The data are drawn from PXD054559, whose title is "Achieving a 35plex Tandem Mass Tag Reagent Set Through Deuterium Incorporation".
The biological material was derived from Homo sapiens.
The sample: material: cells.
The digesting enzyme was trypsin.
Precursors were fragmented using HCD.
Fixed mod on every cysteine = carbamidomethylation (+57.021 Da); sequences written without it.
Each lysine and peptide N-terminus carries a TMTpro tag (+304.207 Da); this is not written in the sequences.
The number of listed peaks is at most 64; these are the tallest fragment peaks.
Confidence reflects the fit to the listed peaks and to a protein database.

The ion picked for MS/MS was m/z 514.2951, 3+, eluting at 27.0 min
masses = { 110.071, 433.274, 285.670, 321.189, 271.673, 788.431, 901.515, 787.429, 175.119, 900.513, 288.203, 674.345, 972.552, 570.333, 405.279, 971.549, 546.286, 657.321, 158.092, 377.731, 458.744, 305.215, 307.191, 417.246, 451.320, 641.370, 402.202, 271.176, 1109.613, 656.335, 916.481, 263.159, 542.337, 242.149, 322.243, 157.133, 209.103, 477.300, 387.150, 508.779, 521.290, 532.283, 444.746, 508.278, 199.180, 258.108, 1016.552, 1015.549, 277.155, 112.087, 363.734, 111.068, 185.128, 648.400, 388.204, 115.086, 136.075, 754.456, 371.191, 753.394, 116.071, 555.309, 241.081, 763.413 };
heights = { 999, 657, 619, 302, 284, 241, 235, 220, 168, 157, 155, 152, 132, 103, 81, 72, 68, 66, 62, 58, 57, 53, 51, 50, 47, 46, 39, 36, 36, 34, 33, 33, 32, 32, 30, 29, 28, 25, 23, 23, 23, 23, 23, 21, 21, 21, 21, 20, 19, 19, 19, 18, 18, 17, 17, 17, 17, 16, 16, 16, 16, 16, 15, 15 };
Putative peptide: QHALLQEELR [99%]
Mods: only the fixed ones
Calculated mass: 1539.8694 Da
Precursor mass error: -3.8 ppm
Protein: Rho guanine nucleotide exchange factor 2 (ARHGEF2, Q92974)
Position in protein: 810-819
Protein's organism: Homo sapiens
Order taken from the database: none
Matched peaks:
110.071 H immonium
433.274 b1
285.670 b2(2+)
321.189 b3(2+)
787.429 y6
175.119 y1
900.513 y7
288.203 y2
674.345 y5
570.333 b2
405.279 a1
971.549 y8
546.286 y4
657.321 y5-17
158.092 y1-17
377.731 b4(2+)
305.215 intact tag
417.246 y3
641.370 b3
271.176 y2-17
656.335 y5-18
542.337 a2
242.149 int(LQ)
157.133 int(AL-28)
209.103 int(HA)
387.150 int(QEE)
258.108 int(QE)
277.155 b2-17(2+)
112.087 R-17 immonium
185.128 int(AL)
754.456 b4
371.191 int(LQE)